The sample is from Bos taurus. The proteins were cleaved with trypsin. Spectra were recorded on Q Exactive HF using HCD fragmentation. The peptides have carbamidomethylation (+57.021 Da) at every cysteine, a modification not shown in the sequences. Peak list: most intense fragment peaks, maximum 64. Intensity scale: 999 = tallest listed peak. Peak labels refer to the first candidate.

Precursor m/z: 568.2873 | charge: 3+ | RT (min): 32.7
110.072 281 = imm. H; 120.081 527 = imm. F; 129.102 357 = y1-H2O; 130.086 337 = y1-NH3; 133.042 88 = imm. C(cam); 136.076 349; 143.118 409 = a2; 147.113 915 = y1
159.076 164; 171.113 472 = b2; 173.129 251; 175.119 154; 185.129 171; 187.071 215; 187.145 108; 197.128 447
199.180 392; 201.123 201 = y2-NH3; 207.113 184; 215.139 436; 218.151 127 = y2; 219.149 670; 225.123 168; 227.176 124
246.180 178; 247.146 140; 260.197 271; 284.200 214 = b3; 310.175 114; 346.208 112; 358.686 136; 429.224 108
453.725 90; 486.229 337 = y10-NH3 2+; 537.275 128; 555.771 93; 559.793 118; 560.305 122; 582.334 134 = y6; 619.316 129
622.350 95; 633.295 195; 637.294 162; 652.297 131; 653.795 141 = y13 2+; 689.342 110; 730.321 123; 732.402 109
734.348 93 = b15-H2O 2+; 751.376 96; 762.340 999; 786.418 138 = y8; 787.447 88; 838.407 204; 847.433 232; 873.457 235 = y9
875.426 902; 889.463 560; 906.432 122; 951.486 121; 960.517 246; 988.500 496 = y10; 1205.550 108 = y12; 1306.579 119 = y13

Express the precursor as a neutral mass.
Neutral mass = 3 × (m/z − 1.00728) = 1701.840 Da.

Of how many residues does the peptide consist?
It contains 17 residues.

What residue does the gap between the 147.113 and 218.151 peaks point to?
The difference is 71.038, which corresponds to alanine (A), residue mass 71.037.

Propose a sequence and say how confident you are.
AVLITGCDSGFGHGLAK
Reliability: confident
Competing matches: none
Probably co-isolated: FVSLEDVQAK, charge 2, m/z 568.30; its peaks: b2 at 247.146, y3 at 346.208, y5 at 560.305, y6 at 689.342, y8 at 889.463